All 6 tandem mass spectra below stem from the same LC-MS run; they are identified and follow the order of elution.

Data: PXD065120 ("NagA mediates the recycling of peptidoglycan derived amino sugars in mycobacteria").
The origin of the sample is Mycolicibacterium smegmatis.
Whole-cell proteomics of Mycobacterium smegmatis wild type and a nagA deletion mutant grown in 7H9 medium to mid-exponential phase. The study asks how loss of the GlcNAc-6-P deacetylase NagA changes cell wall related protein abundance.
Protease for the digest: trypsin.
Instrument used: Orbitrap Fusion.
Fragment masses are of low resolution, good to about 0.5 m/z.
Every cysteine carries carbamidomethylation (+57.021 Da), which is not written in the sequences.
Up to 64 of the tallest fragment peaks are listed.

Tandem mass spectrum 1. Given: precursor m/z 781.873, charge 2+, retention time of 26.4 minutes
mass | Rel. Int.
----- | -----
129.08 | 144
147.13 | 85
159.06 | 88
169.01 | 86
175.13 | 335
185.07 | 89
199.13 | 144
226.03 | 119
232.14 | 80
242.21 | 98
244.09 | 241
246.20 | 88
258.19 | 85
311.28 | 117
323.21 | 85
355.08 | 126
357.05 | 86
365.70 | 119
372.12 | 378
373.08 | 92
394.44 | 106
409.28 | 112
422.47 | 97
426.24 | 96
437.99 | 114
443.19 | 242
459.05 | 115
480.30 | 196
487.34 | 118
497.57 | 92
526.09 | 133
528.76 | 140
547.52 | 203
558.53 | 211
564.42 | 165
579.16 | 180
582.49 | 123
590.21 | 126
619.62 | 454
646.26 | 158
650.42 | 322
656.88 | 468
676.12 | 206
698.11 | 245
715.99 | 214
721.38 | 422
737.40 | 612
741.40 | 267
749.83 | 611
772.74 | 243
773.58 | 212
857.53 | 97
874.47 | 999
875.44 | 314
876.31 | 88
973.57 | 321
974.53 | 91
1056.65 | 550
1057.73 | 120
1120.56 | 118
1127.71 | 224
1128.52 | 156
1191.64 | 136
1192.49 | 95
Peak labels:
175.13,y1+
246.20,y2+
409.28,y3+
480.30,y4+
650.42,y6+
737.40,y7+
874.47,y8+
437.99,y8++
973.57,y9+
487.34,y9++
1120.56,y10+
1191.64,y11+
244.09,b2+
372.12,b3+
443.19,b4+
590.21,b5+
226.03,b2-H2O+
355.08,b3-NH3+
426.24,b4-NH3+
772.74,parent-H2O++
373.08,b3+ iso1
875.44,y8+ iso1
974.53,y9+ iso1
1192.49,y11+ iso1
Potential peptides:
1. NEQAM(+15.99)VHSAVAYAR	high
Mods: oxidation on M5
Calculated mass: 1561.7307 Da
Protein: acetolactate synthase (MSMEI_4545, I7GDW7)
Protein positions: 88-101

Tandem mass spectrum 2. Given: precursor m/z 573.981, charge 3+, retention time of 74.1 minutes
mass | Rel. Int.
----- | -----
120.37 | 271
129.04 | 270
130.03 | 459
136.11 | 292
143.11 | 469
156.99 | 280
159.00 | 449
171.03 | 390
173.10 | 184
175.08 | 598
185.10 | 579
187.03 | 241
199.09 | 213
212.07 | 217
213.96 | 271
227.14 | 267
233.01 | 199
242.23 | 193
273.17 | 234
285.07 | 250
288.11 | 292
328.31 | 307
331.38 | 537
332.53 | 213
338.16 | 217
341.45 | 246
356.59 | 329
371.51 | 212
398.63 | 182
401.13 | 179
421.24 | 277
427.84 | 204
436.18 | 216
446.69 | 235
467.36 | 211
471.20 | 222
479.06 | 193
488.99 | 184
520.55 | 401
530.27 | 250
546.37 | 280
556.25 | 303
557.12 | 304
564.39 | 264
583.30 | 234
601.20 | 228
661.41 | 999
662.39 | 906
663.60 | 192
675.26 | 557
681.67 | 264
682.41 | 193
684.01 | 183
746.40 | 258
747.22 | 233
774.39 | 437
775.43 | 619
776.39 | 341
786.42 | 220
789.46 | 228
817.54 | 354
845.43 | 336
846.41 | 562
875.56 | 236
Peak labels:
775.43,y7+
675.26,y12++
583.30,b6+
817.54,b8+
173.10,a2+
530.27,y5-NH3+ or b10++
136.11,imm. Y
776.39,y7+ iso1
Potential peptides:
1. ISIGIVAYQLDAQNSK	fairly high
Mods: none
Calculated mass: 1718.9203 Da

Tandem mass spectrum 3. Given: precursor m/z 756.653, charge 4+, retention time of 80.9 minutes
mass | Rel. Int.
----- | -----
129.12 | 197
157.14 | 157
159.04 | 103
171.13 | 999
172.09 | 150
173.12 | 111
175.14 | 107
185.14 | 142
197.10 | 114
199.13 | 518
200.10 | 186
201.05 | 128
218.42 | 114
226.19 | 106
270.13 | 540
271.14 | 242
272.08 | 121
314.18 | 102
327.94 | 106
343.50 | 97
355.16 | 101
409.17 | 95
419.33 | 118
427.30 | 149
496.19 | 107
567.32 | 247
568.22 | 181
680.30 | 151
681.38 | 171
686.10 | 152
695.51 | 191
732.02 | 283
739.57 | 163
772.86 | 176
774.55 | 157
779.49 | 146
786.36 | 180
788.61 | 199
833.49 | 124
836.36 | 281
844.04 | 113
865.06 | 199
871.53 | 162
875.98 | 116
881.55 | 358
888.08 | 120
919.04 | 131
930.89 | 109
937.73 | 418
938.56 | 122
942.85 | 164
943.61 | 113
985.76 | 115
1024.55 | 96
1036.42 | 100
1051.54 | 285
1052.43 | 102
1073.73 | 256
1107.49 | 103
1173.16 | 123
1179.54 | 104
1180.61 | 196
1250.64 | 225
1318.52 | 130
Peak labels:
175.14,y1+
409.17,y3+
496.19,y4+
567.32,y5+
680.30,y6+
779.49,y7+
836.36,y8+
937.73,y9+
1051.54,y10+
1179.54,y11+
1250.64,y12+
881.55,y25+++
199.13,b2+
270.13,b3+
774.55,b15++
157.14,y1-H2O+
171.13,a2+
938.56,y9+ iso1
1052.43,y10+ iso1
Potential peptides:
1. VVALSGGYSRDEANKLLAQNTGVIASFSR	high
Mods: none
Calculated mass: 3022.5836 Da
Protein: Fructose-bisphosphate aldolase class 1 (MSMEG_3507, A0QY23)
Protein positions: 236-264

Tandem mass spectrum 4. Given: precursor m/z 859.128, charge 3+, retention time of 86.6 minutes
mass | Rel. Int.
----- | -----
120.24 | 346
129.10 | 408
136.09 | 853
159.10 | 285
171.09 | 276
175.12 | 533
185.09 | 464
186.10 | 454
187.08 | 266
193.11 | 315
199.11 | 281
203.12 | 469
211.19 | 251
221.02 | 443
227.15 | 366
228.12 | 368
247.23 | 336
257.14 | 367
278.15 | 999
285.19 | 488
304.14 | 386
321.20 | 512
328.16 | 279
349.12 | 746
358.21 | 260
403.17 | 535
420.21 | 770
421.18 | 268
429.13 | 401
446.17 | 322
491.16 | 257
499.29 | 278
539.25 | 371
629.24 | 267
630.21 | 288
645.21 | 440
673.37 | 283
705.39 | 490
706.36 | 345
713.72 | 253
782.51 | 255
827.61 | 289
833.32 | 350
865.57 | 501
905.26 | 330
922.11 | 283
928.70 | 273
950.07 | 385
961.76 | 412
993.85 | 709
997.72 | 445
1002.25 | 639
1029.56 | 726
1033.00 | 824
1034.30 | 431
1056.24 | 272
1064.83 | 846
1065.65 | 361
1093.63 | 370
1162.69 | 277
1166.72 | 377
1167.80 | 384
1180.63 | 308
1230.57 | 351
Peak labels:
175.12,y1+
1093.63,y9+
1230.57,y10+
950.07,y18++
993.85,y19++
1029.56,y20++
1064.83,y21++
221.02,b2+
278.15,b3+
349.12,b4+
673.37,b16++
193.11,a2+
491.16,a6+
120.24,imm. F
136.09,imm. Y
Potential peptides:
1. YGGAVAASGLTGGVALHTTVM(+15.99)PFILR	fairly high
Mods: oxidation on M21
Calculated mass: 2574.3628 Da
Protein: Alcohol dehydrogenase (MSMEG_2079, A0QU52)
Protein positions: 238-263

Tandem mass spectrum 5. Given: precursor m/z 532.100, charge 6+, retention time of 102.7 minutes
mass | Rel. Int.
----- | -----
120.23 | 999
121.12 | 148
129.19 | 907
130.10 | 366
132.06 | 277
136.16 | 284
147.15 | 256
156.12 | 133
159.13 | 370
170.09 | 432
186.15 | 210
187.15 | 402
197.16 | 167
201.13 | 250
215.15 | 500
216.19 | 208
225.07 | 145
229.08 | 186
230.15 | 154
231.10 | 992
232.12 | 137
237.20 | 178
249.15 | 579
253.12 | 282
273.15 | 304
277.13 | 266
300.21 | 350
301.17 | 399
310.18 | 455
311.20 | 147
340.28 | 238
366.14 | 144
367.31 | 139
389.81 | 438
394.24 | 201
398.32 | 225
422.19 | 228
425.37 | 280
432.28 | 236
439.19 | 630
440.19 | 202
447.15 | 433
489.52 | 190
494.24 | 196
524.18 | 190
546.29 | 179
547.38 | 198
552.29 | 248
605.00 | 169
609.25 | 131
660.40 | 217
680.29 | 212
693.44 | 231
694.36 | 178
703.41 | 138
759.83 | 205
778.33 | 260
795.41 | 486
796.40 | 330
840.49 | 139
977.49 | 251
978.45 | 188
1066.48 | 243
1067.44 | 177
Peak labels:
147.15,y1+
310.18,y2+
447.15,y3+
546.29,y4+
693.44,y5+
840.49,y6+
977.49,y7+
439.19,b3+
552.29,b4+
680.29,b5+
795.41,b6+
398.32,b6++
1066.48,b9+
129.19,y1-H2O+
778.33,b6-NH3+
120.23,imm. F
136.16,imm. Y
159.13,imm. W
440.19,b3+ iso1
978.45,y7+ iso1
1067.44,b9+ iso1
Potential peptides:
1. WDHIQDVGDISQFELDAIKHFFVHYK	high
Mods: none
Calculated mass: 3186.5563 Da
Protein: Inorganic pyrophosphatase (ppa, I7FU54)
Protein positions: 142-167

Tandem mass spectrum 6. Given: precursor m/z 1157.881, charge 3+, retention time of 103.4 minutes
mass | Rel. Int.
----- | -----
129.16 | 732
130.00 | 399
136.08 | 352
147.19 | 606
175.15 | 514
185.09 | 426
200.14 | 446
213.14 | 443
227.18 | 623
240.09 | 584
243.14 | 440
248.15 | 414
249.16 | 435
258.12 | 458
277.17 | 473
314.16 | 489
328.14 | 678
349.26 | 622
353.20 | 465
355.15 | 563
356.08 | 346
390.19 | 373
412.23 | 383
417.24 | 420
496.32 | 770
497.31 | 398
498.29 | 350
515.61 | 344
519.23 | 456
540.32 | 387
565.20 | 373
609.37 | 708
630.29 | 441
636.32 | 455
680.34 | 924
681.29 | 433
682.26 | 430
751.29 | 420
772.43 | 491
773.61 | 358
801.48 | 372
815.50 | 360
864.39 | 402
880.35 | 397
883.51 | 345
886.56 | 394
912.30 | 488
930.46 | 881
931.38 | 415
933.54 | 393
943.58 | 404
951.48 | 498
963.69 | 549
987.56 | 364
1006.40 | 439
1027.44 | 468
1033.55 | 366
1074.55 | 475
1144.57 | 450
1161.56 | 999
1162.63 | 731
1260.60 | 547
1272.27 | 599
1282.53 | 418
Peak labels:
147.19,y1+
248.15,y2+
349.26,y3+
496.32,y4+
609.37,y5+
772.43,y6+
886.56,y7+
943.58,y8+
1074.55,y9+
1161.56,y10+
1260.60,y11+
883.51,y15++
277.17,b2+
390.19,b3+
519.23,b4+
815.50,b7+
930.46,b8+
1027.44,b9+
129.16,y1-H2O+
249.16,a2+
136.08,imm. Y
931.38,b8+ iso1
1162.63,y10+ iso1
Potential peptides:
1. EFIEKPADPPGTPDDPEQTFVSMGNYIFTTK	high
Mods: none
Calculated mass: 3470.6228 Da
Protein: Glucose-1-phosphate adenylyltransferase (glgC, A0R2E1)
Protein positions: 176-206